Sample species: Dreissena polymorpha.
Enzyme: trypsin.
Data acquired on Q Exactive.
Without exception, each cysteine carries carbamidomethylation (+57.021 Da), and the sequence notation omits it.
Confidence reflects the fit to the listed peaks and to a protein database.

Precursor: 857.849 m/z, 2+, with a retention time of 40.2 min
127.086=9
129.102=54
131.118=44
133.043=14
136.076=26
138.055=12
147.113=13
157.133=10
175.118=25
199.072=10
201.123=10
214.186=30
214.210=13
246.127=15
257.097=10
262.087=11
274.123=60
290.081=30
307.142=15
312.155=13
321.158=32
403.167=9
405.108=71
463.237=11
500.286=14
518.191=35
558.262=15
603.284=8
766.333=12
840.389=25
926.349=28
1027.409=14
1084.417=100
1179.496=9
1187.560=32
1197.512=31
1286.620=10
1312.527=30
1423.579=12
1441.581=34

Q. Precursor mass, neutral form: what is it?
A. 1713.683 Da, obtained as 2 × (m/z − 1.00728).

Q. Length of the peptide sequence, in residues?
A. It contains 14 residues.

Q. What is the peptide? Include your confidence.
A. ICEDLGTCE[Methyl]CGVCK
Posterior probability: 90%
Not ruled out: none in contention

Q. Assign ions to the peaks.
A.
- y1-H2O, 129.102
- imm. C(cam), 133.043
- y1, 147.113
- a2, 246.127
- int. TC, 262.087
- b2, 274.123
- int. CE, 290.081
- y2, 307.142
- b3, 403.167
- int. CED, 405.108
- y4, 463.237
- b4, 518.191
- y6, 766.333
- y7, 926.349
- y8, 1027.409
- y9, 1084.417
- y10-H2O, 1179.496
- y10, 1197.512
- y11, 1312.527
- y12-H2O, 1423.579
- y12, 1441.581

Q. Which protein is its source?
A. Integrin beta (DPMN_058426, A0A9D4HFH2), residues 531 to 544.

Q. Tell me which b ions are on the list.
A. b2, b3 and b4.

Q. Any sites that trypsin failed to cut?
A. Count: 0.